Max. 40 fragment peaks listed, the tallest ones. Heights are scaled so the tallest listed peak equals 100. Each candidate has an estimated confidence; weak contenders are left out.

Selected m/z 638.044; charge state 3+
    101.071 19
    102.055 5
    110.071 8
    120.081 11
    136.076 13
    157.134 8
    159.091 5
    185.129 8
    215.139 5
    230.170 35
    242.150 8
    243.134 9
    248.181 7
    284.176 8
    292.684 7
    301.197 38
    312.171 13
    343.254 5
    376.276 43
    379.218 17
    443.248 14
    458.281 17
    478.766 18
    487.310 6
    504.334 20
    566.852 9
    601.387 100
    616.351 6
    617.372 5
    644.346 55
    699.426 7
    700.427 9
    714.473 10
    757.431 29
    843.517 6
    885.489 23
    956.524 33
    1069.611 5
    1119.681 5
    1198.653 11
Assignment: [TMT6plex]-LN[Deamidated]GEIQALELPQK[TMT6plex] 0.99
Mods: a TMT 6/10/11-plex tag on the N-terminus, deamidation on N2 and a TMT 6/10/11-plex tag on K13
Elemental formula: C80[13C]8H148N18[15N]2O26
Share of listed intensity explained: 77%
Bonds covered: 11 of 12
Neutral mass: 1911.110 Da
Order not shown by the fragments: G3-E4
Labelled peaks: 376.276 is y1; 504.334 is y2; 601.387 is y3; 301.197 is y3++; 714.473 is y4; 843.517 is y5; 343.254 is b1; 458.281 is b2; 644.346 is b4; 757.431 is b5; 885.489 is b6; 956.524 is b7; 1069.611 is b8; 1198.653 is b9; 292.684 is y3-NH3++; 487.310 is a3; 616.351 is a4; 157.134 is int AL-CO; 185.129 is int AL; 215.139 is int EI-CO; 242.150 is int IQ; 243.134 is int EI; 101.071 is imm Q; 102.055 is imm E; 230.170 is intact tag

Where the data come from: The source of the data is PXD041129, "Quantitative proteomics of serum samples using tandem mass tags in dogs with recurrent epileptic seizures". The analysed material came from Canis lupus. The sample: material: serum. Enzymatic digestion was performed using trypsin. Mass spectrometer: Q Exactive.